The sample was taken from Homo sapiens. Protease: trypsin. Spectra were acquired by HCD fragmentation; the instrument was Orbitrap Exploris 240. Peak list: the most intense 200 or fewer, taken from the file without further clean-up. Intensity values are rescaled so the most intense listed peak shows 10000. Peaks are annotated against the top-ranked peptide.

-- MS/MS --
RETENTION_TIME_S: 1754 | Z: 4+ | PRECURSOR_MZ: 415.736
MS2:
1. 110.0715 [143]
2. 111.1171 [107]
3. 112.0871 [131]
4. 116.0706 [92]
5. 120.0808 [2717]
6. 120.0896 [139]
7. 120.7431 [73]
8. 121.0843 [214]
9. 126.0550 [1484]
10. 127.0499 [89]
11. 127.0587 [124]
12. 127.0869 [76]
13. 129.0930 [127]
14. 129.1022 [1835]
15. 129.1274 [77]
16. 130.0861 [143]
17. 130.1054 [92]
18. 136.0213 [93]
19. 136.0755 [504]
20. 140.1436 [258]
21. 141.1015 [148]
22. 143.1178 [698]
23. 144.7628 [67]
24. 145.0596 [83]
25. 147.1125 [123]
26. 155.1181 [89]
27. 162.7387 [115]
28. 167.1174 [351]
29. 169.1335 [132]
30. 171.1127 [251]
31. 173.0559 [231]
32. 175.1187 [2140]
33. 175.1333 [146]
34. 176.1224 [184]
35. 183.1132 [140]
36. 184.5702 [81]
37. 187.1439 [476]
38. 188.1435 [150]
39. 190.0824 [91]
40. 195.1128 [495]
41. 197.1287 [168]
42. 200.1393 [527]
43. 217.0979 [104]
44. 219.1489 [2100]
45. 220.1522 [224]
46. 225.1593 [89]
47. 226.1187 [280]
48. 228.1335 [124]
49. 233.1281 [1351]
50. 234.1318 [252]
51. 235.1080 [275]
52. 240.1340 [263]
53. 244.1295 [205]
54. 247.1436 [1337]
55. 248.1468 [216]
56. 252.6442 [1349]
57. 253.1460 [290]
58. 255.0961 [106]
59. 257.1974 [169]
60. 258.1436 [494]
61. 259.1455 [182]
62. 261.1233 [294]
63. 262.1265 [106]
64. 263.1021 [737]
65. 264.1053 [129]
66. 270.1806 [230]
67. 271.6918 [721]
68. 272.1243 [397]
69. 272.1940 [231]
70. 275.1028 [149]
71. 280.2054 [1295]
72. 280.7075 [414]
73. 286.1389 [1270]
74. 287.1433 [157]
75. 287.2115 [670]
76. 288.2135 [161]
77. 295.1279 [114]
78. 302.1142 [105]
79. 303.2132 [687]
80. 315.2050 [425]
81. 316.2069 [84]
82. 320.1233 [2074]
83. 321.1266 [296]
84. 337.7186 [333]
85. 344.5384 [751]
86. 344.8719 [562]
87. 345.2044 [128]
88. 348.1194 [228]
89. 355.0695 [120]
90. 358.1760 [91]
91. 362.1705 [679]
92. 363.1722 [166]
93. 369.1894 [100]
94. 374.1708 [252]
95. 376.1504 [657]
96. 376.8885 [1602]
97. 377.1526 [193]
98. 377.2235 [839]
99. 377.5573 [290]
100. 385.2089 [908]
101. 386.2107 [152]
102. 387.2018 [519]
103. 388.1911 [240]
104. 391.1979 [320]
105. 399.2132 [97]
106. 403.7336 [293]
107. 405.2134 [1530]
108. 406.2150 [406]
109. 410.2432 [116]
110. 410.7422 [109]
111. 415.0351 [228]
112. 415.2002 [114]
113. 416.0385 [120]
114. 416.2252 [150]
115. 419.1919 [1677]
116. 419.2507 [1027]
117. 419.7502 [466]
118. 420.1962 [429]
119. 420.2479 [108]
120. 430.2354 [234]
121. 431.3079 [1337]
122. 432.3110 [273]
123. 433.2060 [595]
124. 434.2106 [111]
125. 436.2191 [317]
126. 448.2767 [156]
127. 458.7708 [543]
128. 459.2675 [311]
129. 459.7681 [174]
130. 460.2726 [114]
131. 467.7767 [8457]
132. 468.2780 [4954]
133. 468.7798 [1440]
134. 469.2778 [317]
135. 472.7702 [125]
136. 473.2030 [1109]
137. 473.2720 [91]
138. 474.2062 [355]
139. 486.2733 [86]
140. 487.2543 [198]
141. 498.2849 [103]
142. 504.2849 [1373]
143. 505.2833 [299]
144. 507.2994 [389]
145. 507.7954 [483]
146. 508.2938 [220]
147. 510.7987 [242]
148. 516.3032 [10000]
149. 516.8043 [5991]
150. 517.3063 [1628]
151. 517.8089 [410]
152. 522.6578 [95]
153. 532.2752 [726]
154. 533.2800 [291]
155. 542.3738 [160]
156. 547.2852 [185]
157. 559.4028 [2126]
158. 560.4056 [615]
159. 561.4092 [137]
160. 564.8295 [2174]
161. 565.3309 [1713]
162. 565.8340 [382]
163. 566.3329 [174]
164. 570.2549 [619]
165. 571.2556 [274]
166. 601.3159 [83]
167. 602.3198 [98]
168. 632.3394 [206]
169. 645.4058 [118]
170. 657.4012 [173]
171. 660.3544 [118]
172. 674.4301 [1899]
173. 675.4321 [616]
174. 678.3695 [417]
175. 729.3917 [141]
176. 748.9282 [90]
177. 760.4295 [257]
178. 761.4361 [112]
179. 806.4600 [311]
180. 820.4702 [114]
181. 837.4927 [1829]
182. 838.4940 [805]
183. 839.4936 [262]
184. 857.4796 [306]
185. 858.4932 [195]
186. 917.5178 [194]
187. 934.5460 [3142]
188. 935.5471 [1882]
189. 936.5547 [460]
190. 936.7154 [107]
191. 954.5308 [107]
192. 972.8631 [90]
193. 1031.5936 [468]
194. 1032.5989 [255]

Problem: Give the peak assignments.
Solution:
y1 175.1187
y2 303.2132
y3 431.3079
y4 559.4028
y4 2+ 280.2054
y5 674.4301
y5 2+ 337.7186
y6 837.4927
y6 2+ 419.2507
y7 934.5460
y7 2+ 467.7767
y8 1031.5936
y8 2+ 516.3032
y8 3+ 344.5384
y9 2+ 564.8295
y9 3+ 376.8885
b2 247.1436
b3 362.1705
b4 419.1919
b5 532.2752
y4-NH3 542.3738
y4-NH3 2+ 271.6918
y5-NH3 657.4012
y6-NH3 820.4702
y6-H2O 2+ 410.2432
y7-NH3 917.5178
y7-H2O 2+ 458.7708
y8-H2O 2+ 507.2994
a2 219.1489
a4 391.1979
a5 504.2849
internal GI-CO 143.1178
internal DG-CO 145.0596
internal PP-CO 167.1174
internal GI 171.1127
internal DG 173.0559
internal PP 195.1128
internal PY-CO 233.1281
internal FD-CO 235.1080
internal DK 244.1295
internal KK 257.1974
internal PY 261.1233
internal FD 263.1021
internal DGI 286.1389
internal FDG 320.1233
internal PPY 358.1760
internal PYD 376.1504
internal FDGI 433.2060
internal PPYD 473.2030
internal PPPYD 570.2549
internal PYDKK 632.3394
internal PPYDKK 729.3917
internal PYDKKK 760.4295
immonium R-NH3 112.0871
immonium F 120.0808
immonium Y 136.0755
immonium F 13C 121.0843
y1 13C 176.1224
a2 13C 220.1522
internal PY-CO 13C 234.1318
b2 13C 248.1468
internal PY 13C 262.1265
internal FD 13C 264.1053
y4-NH3 2+ 13C 272.1940
y4 2+ 13C 280.7075
internal DGI 13C 287.1433
internal FDG 13C 321.1266
y8 3+ 13C 344.8719
y8 3+ 13C2 345.2044
b3 13C 363.1722
internal PYD 13C 377.1526
y9 3+ 13C 377.2235
y9 3+ 13C2 377.5573
y6-H2O 2+ 13C 410.7422
y6 2+ 13C 419.7502
b4 13C 420.1962
y6 2+ 13C2 420.2479
y3 13C 432.3110
internal FDGI 13C 434.2106
y7 2+ 13C 468.2780
y7 2+ 13C2 468.7798
y7 2+ 13C3 469.2778
internal PPYD 13C 474.2062
a5 13C 505.2833
y8 2+ 13C 516.8043
y8 2+ 13C2 517.3063
y8 2+ 13C3 517.8089
b5 13C 533.2800
y4 13C 560.4056
y4 13C2 561.4092
y9 2+ 13C 565.3309
y9 2+ 13C2 565.8340
y9 2+ 13C3 566.3329
internal PPPYD 13C 571.2556
y5 13C 675.4321
internal PYDKKK 13C 761.4361
y6 13C 838.4940
y6 13C2 839.4936
y7 13C 935.5471
y7 13C2 936.5547
y8 13C 1032.5989

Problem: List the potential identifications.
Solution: VFDGIPPPYDKKKR, 0.99

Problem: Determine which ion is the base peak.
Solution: The peak at m/z 516.3032 comes from y8 2+, that is, the last 8 residues (PPYDKKKR), charge 2+.

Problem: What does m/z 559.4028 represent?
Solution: The annotation at m/z 559.4028 is y4, which stands for the last 4 residues (KKKR), charge 1+.

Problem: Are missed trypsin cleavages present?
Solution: 3, namely after K11, K12 and K13.

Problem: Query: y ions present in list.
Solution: y1, y2, y3, y4, y5, y6, y7, y8 and y9.